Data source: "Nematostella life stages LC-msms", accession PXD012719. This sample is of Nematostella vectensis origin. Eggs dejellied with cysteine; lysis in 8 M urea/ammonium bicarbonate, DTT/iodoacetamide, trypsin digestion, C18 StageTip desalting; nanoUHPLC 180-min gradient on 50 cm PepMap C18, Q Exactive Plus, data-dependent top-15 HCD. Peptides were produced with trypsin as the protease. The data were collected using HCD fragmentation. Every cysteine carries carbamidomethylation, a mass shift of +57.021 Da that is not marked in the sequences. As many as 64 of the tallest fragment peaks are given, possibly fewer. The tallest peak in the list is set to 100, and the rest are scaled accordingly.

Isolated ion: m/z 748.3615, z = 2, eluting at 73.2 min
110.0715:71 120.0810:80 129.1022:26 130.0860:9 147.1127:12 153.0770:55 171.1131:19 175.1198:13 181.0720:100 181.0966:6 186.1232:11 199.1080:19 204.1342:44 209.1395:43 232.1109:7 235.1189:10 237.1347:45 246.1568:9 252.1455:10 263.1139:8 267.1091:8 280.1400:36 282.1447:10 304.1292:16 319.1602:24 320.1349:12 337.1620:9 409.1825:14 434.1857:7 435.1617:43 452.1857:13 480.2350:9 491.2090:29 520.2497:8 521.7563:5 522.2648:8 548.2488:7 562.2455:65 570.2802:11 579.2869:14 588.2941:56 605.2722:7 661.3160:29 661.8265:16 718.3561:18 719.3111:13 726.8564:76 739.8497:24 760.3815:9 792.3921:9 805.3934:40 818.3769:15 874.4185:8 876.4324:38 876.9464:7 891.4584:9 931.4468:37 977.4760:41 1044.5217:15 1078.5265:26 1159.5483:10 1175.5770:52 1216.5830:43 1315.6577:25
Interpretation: (+43.01)-HVGDLGNVVAGDDGK
Probability: 0.90
Theoretical neutral mass: 1494.7063 Da | Mass error: +1.4 ppm | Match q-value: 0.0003 | Source protein: Superoxide dismutase [Cu-Zn] (NEMVEDRAFT_v1g165732, A7S2P2) | Neutral mass: 1494.708 Da | Stretches of unproven order: none
Fragment matches:
110.0715 71 imm(H)
120.0810 80 ?
129.1022 26 y1-H2O
130.0860 9 y1-NH3
147.1127 12 y1
153.0770 55 a1
171.1131 19 int LG
175.1198 13 ?
181.0720 100 b1
181.0966 6 ?
186.1232 11 y2-H2O
199.1080 19 ?
204.1342 44 y2
209.1395 43 ?
232.1109 7 ?
235.1189 10 ?
237.1347 45 ?
246.1568 9 ?
252.1455 10 a2
263.1139 8 ?
267.1091 8 ?
280.1400 36 b2
282.1447 10 ?
304.1292 16 ?
319.1602 24 y3
320.1349 12 ?
337.1620 9 b3
409.1825 14 ?
434.1857 7 y4
435.1617 43 ?
452.1857 13 b4
480.2350 9 ?
491.2090 29 y5
520.2497 8 ?
521.7563 5 ?
522.2648 8 ?
548.2488 7 ?
562.2455 65 y6
570.2802 11 ?
579.2869 14 ?
588.2941 56 ?
605.2722 7 ?
661.3160 29 y7
661.8265 16 ?
718.3561 18 ?
719.3111 13 b7-NH3
726.8564 76 ?
739.8497 24 p-NH3 2+
760.3815 9 y8
792.3921 9 ?
805.3934 40 ?
818.3769 15 b8-NH3
874.4185 8 y9
876.4324 38 ?
876.9464 7 ?
891.4584 9 ?
931.4468 37 y10
977.4760 41 ?
1044.5217 15 y11
1078.5265 26 ?
1159.5483 10 y12
1175.5770 52 ?
1216.5830 43 y13
1315.6577 25 y14